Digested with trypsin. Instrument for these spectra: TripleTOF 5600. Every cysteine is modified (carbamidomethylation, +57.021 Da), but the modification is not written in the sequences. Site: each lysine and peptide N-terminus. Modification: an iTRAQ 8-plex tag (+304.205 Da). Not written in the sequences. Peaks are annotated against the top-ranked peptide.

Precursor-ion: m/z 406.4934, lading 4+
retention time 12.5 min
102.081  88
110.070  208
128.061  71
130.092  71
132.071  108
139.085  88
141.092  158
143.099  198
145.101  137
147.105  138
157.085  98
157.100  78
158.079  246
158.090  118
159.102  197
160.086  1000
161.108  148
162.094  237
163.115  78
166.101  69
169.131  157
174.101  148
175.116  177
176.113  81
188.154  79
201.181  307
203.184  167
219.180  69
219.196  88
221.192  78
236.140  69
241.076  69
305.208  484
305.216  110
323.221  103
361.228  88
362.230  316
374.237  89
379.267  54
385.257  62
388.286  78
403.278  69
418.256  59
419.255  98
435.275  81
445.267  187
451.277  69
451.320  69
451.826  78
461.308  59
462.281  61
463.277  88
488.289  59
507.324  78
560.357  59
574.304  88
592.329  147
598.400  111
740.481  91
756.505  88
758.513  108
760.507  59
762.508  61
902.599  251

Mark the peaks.
y1-NH3 = 158.090 | y1 = 175.116 | whole tag = 305.208 | b1 = 362.230 | y4++ = 403.278 | b2-H2O = 445.267 | b2 = 463.277 | b3-H2O = 574.304 | y5 = 902.599

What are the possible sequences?
GTEEPVKVR 0.99